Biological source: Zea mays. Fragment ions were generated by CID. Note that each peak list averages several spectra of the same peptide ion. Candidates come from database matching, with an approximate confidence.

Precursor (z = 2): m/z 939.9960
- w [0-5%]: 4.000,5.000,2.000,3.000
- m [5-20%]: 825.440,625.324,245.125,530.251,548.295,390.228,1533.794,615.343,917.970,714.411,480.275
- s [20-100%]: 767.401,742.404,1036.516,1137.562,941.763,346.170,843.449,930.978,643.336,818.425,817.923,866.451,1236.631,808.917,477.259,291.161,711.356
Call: FPTPSLVTPVEYASVGSK
Chance of being right: 0.99
Modified residues: none
Theoretical neutral mass: 1877.9775 Da
Share of listed intensity explained: 91%
Bond coverage: 12 of 17
Interpreted peaks: b_2 (245.13) | y_3 (291.16) | b_3 (346.17) | y_4 (390.23) | y_5 (477.26) | b_5 (530.25) | y_6 (548.30) | a_6 (615.34) | b_6-H2O (625.32) | b_6 (643.34) | y_7 (711.36) | a_7 (714.41) | b_7 (742.40) | y_15++ (767.40) | y_16-H2O++ (808.92) | y_16++ (817.92) | y_16++ isotope (818.43) | b_8-H2O (825.44) | b_8 (843.45) | y_17++ (866.45) | precursor-H2O++ (930.98) | y_10 (1036.52) | y_11 (1137.56) | y_12 (1236.63) | y_15 (1533.79)